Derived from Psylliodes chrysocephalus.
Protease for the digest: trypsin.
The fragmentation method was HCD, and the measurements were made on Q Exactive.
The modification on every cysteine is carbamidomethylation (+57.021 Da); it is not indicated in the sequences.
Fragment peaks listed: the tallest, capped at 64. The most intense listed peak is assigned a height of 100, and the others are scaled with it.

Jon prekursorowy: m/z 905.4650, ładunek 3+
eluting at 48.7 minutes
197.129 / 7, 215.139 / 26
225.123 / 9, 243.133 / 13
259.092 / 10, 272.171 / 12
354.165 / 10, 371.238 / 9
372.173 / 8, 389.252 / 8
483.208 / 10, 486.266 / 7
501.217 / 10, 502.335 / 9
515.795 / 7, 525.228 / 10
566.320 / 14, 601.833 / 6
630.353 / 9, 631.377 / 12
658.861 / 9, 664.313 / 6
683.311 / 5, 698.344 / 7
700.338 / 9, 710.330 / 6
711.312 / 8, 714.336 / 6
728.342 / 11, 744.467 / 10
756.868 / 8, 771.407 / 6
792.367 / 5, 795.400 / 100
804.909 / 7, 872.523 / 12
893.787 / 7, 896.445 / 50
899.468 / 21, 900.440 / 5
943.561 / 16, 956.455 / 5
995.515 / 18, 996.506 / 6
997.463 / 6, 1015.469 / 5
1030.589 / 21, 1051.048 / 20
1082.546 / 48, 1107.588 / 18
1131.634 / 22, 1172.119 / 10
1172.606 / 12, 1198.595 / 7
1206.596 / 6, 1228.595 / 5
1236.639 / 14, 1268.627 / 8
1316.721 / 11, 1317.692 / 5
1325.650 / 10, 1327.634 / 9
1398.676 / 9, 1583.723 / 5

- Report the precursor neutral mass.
  2713.373 Da, from (m/z − 1.00728) × 3.

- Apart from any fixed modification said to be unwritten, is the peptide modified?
  No, there is none to report.

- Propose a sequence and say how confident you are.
  #1 ELEELGERLEEAGGATSAQIELNKK (prob. 99%)

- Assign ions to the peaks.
  - a2, 215.139
- b2-H2O, 225.123
- b2, 243.133
- int EE, 259.092
- b3-H2O, 354.165
- y3-H2O, 371.238
- b3, 372.173
- y3, 389.252
- b4-H2O, 483.208
- b4, 501.217
- y4, 502.335
- y9++, 515.795
- y10++, 566.320
- y11++, 601.833
- y12++, 630.353
- y5, 631.377
- y13++, 658.861
- b11++, 664.313
- b13++, 728.342
- y6, 744.467
- b14++, 756.868
- b15++, 792.367
- y7, 872.523
- precursor-H2O+++, 899.468
- y8, 943.561
- b8, 956.455
- y9, 1030.589
- y20++, 1051.048
- y21++, 1107.588
- y10, 1131.634
- y22++, 1172.119
- b10, 1198.595
- y23++, 1236.639
- y13, 1316.721
- b11, 1327.634
- b12, 1398.676
- b15, 1583.723

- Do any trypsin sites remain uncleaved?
  Number missed: 2, directly after R8 and K24.

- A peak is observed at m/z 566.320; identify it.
  The signal at m/z 566.320 corresponds to y10++, namely the last 10 residues (TSAQIELNKK), charge 2+.